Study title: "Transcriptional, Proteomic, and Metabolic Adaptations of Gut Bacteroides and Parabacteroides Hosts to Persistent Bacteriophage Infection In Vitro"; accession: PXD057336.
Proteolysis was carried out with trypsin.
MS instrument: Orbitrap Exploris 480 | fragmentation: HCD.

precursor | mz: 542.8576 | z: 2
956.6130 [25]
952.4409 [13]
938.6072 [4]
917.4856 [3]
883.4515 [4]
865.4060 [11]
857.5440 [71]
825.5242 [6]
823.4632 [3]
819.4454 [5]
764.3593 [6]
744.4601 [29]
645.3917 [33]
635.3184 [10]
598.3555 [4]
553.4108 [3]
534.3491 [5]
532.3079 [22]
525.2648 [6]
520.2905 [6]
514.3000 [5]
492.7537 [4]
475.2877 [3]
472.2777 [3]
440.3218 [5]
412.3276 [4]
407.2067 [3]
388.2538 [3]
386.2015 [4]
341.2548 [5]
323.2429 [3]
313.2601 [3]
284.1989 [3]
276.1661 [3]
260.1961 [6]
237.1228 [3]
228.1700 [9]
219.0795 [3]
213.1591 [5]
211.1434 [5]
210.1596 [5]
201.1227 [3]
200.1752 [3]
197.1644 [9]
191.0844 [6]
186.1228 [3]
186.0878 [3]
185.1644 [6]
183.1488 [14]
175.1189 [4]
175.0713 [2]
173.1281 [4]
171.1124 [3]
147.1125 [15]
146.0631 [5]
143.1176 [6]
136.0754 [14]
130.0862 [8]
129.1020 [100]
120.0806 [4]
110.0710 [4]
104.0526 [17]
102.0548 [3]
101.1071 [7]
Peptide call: KVLVLGSGALK - 0.75 or KVIVLGSGALK - 0.20
Precursor neutral mass: 1083.701 Da
Identified fragments for the leading candidate: 101.11 -> a1, 129.10 -> y1-H2O, 130.09 -> y1-NH3, 143.12 -> int(LG-CO), 147.11 -> y1, 171.11 -> int(LG), 185.16 -> int(VL-CO), 200.18 -> a2, 210.16 -> b2-H2O, 211.14 -> b2-NH3, 213.16 -> int(VL), 228.17 -> b2, 260.20 -> y2, 313.26 -> a3, 323.24 -> b3-H2O, 341.25 -> b3, 388.25 -> y4, 412.33 -> a4, 440.32 -> b4, 475.29 -> y5, 514.30 -> y6-H2O, 532.31 -> y6, 534.35 -> prec-NH3(2+), 553.41 -> b5, 645.39 -> y7, 744.46 -> y8, 825.52 -> b9, 857.54 -> y9, 938.61 -> b10, 956.61 -> y10
Likely interfering peptide: MSTEDIMTR (2+), giving 175.12 -> y1, 219.08 -> b2, 276.17 -> y2, 407.21 -> y3, 520.29 -> y4, 635.32 -> y5, 764.36 -> y6, 865.41 -> y7, 952.44 -> y8